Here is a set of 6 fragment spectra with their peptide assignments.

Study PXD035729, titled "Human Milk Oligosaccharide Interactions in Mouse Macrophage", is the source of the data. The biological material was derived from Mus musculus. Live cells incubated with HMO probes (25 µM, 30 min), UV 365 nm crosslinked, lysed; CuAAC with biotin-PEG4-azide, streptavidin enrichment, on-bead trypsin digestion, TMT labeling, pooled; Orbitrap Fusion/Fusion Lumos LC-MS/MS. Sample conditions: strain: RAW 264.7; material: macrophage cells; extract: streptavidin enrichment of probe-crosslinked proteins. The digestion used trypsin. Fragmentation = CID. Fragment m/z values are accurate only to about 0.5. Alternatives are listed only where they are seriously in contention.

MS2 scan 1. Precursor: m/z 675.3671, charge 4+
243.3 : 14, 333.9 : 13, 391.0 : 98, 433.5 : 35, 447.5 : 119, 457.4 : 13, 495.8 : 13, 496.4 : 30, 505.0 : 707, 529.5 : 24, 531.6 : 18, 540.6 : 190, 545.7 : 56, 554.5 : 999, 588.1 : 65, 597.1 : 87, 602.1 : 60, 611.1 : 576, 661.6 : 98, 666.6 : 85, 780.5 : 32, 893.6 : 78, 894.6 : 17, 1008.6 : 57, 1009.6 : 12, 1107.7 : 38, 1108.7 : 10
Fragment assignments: 529.5 is b3 +[TMT6plex]-LGE; 666.6 is b4 +H; 780.5 is b5 +N; 391.0 is b5^2; 893.6 is b6 +I; 447.5 is b6^2; 1008.6 is b7 +D; 505.0 is b7^2; 540.6 is b8^2 +A; 597.1 is b9^2 +L; 661.6 is b10^2 +E; 894.6 is b6 iso1; 1009.6 is b7 iso1
Suggested sequence: [TMT6plex]-LGEHNIDALEGGEQFIDAAK[TMT6plex]I, 90%
Formula: C114[13C]8H194N28[15N]2O38; Matched intensity: 45%

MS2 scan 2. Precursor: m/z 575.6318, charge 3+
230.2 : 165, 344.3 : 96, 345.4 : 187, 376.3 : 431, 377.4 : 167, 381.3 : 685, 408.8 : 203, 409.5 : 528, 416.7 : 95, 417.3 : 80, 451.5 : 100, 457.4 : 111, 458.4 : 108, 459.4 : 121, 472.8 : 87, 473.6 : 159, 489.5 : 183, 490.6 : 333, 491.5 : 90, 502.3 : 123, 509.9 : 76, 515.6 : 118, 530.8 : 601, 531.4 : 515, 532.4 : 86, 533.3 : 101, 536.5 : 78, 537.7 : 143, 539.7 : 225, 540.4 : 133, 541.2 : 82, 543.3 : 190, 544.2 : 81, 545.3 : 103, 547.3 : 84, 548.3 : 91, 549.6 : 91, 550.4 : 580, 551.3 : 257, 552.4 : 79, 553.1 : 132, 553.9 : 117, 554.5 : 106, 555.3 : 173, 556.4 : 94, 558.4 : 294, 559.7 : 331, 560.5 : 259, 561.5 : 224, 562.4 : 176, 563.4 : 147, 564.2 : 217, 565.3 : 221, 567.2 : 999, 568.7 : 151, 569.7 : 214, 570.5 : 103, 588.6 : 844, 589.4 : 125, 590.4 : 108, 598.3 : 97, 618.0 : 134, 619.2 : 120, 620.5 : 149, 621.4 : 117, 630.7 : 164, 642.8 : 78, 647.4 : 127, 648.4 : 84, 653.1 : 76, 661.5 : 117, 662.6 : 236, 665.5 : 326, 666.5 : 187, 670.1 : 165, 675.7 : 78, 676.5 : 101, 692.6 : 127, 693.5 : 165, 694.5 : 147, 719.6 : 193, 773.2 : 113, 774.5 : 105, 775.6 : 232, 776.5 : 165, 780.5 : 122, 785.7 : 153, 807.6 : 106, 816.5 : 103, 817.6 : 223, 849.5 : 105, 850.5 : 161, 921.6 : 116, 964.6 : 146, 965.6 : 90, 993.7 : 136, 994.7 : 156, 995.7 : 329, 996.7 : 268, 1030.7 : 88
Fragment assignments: 550.4 is y4; 665.5 is y5 +N[Deamidated]; 964.6 is y8 +ALD; 540.4 is y9^2 +D; 381.3 is b4^2; 530.8 is b7^2 +ALD; 588.6 is b8^2 +N[Deamidated]; 719.6 is b10^2 +YV; 551.3 is y4 iso1; 666.5 is y5 iso1; 965.6 is y8 iso1
Suggested sequence: [TMT6plex]-RMEDALDN[Deamidated]YVIR, 99%
Formula: C71[13C]4H122N19[15N]O24S; Matched intensity: 22%

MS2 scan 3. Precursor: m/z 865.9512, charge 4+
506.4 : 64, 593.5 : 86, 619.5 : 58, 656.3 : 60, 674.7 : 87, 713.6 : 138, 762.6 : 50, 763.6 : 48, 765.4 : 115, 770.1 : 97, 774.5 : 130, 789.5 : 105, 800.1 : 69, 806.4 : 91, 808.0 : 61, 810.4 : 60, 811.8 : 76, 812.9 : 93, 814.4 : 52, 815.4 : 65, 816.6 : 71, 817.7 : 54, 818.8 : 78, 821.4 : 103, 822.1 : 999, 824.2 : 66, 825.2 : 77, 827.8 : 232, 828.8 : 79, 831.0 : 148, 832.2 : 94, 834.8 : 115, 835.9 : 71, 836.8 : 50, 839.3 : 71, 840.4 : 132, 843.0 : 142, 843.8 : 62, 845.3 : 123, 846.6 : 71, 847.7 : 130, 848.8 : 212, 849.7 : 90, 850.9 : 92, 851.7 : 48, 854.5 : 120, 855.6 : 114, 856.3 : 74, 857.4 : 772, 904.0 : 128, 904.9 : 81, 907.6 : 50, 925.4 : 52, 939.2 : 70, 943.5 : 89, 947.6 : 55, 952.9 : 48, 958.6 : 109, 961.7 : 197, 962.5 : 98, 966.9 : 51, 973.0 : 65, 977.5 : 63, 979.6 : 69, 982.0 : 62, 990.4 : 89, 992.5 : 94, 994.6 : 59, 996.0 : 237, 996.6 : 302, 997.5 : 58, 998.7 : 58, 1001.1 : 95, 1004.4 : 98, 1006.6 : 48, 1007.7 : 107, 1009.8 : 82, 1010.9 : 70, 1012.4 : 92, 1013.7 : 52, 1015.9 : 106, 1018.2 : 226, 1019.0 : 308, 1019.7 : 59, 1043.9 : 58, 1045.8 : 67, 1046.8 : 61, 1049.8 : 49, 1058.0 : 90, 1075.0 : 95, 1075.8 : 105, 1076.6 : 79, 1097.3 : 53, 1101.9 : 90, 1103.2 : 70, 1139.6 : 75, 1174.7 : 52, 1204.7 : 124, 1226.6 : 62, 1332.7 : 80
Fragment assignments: 619.5 is y3 +WGK[TMT6plex]; 674.7 is y7^2; 847.7 is y10^2 +C[Carbamidomethyl]AD; 904.0 is y11^2 +I; 961.7 is y12^2 +D; 1018.2 is y13^2 +L; 1075.0 is y14^2 +N; 1174.7 is b9; 713.6 is b11^2 +HN; 770.1 is b12^2 +L; 827.8 is b13^2 +D; 990.4 is y6 or b16-18^2
Suggested sequence: [TMT6plex]-GQTAESLEEHNLDIC[Carbamidomethyl]ADK[TMT6plex]IEEWGK[TMT6plex] at M+1, 95%
Formula: C141[13C]12H242N35[15N]3O50S; Matched intensity: 14%

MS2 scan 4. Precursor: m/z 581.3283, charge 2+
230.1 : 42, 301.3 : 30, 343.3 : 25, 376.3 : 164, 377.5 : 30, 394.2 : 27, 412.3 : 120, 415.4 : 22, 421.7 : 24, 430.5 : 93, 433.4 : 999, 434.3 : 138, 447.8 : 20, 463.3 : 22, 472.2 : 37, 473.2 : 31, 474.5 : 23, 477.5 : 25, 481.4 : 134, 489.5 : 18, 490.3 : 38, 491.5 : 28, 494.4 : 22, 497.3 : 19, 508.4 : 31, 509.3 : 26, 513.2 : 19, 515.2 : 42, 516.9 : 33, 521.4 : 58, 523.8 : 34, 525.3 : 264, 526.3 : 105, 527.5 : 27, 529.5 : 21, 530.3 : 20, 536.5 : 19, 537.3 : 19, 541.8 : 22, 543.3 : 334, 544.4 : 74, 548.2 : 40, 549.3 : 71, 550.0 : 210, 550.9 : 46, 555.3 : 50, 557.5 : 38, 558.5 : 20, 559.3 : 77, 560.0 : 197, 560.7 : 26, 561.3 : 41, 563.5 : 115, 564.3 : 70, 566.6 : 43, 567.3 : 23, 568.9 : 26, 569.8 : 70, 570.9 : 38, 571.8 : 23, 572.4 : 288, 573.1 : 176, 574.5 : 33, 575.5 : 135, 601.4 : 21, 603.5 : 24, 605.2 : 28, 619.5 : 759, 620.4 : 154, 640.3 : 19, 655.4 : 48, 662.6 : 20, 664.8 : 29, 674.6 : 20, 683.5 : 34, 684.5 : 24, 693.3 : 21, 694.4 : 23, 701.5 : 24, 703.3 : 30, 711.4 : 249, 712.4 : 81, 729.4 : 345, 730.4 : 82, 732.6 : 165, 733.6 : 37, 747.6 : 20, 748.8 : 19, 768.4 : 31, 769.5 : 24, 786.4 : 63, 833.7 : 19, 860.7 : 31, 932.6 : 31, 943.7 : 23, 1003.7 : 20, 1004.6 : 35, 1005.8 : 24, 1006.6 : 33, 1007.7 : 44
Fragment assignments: 376.3 is y1 +K[TMT6plex]; 433.4 is y2 +G; 619.5 is y3 +W; 732.6 is y4 +L; 860.7 is y5 +Q; 481.4 is y6^2 +T; 543.3 is b5; 729.4 is b6 +W; 786.4 is b7 +G; 415.4 is y2-18; 601.4 is y3-18; 943.7 is y6-18; 412.3 is b4-18; 525.3 is b5-18; 711.4 is b6-18; 768.4 is b7-18; 572.4 is precursor-18^2; 377.5 is y1 iso1; 434.3 is y2 iso1; 544.4 is b5 iso1; 620.4 is y3 iso1; 730.4 is b6 iso1; 733.6 is y4 iso1
Suggested sequence: EATQLWGK[TMT6plex], 99%
Formula: C50[13C]4H85N12[15N]O15; Matched intensity: 58%

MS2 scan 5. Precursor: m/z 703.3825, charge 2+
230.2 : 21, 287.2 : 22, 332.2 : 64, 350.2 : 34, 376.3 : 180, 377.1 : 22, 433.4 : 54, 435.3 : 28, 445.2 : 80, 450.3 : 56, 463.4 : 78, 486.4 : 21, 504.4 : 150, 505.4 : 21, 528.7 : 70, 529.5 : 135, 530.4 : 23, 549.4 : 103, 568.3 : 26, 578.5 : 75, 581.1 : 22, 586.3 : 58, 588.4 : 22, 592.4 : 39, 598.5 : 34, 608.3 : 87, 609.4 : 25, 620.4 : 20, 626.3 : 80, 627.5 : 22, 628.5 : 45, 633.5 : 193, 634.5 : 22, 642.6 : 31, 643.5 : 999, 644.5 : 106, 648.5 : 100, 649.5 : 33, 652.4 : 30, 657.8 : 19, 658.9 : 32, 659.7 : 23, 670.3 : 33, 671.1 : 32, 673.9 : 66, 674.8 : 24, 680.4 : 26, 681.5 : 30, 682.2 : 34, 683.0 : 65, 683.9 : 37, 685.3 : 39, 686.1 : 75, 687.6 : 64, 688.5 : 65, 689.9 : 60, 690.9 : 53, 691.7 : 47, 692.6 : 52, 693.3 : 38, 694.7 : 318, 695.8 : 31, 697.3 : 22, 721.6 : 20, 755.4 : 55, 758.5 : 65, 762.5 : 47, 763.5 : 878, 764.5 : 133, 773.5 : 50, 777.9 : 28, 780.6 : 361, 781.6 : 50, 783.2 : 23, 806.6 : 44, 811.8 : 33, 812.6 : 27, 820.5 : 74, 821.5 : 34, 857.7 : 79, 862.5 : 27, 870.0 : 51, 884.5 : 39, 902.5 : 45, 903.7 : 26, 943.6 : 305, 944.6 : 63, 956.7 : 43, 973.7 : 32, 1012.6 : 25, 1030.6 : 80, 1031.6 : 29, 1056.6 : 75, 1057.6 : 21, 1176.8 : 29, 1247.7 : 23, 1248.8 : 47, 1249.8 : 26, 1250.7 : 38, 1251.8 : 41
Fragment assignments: 376.3 is y1 +K[TMT6plex]; 504.4 is y2 +Q; 633.5 is y3 +E; 780.6 is y4 +F; 943.6 is y5 +Y; 1056.6 is y6 +L; 350.2 is b3 +YSV; 463.4 is b4 +L; 626.3 is b5 +Y; 773.5 is b6 +F; 902.5 is b7 +E; 1030.6 is b8 +Q; 486.4 is y2-18; 762.5 is y4-18; 763.5 is y4-17; 332.2 is b3-18; 445.2 is b4-18; 608.3 is b5-18; 755.4 is b6-18; 884.5 is b7-18; 1012.6 is b8-18; 694.7 is precursor-18^2; 377.1 is y1 iso1; 505.4 is y2 iso1; 609.4 is b5-18 iso1; 634.5 is y3 iso1; 764.5 is y4-17 iso1; 781.6 is y4 iso1; 903.7 is b7 iso1; 944.6 is y5 iso1; 1031.6 is b8 iso1; 1057.6 is y6 iso1
Suggested sequence: YSVLYFEQK[TMT6plex], 99%
Formula: C65[13C]4H101N12[15N]O18; Matched intensity: 48%

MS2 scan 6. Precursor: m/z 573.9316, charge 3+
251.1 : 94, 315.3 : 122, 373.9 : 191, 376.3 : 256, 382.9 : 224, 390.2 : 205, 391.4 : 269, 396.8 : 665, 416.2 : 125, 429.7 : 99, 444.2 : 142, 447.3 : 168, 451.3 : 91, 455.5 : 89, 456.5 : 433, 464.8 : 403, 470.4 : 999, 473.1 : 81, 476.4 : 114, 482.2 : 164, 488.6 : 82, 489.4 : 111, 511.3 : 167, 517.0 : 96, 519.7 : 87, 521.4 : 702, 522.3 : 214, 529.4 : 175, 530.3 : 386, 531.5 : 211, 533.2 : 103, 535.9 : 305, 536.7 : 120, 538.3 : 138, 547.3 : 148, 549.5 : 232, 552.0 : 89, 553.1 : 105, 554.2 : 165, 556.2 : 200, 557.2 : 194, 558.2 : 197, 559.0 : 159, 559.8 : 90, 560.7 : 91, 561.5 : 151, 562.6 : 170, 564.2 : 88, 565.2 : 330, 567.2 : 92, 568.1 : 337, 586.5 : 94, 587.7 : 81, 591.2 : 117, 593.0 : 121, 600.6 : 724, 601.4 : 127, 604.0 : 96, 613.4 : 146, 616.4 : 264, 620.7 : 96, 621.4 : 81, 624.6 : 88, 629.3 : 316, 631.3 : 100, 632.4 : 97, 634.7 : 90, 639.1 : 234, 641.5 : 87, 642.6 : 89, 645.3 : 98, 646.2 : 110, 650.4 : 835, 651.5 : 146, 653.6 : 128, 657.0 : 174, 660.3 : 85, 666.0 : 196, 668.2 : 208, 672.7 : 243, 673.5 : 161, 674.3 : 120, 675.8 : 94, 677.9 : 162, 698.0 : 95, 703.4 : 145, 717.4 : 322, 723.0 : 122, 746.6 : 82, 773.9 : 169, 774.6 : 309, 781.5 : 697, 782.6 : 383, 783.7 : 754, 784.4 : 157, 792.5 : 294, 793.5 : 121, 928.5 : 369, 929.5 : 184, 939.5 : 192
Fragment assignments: 521.4 is y4; 650.4 is y5 +E; 781.5 is y6 +M; 391.4 is y6^2; 928.5 is y7 +F; 464.8 is y7^2; 629.3 is b3 +[TMT6plex]-HN[Deamidated]F; 792.5 is b4 +Y; 396.8 is b4^2; 939.5 is b5 +F; 470.4 is b5^2; 535.9 is b6^2 +M; 600.6 is b7^2 +E; 666.0 is b8^2 +M; 723.0 is b9^2 +N; 568.1 is precursor-18^3; 522.3 is y4 iso1; 651.5 is y5 iso1; 782.6 is y6 iso1; 793.5 is b4 iso1; 929.5 is y7 iso1
Suggested sequence: [TMT6plex]-HN[Deamidated]FYFMEMNTR, 98%
Formula: C74[13C]4H111N18[15N]O21S2; Matched intensity: 41%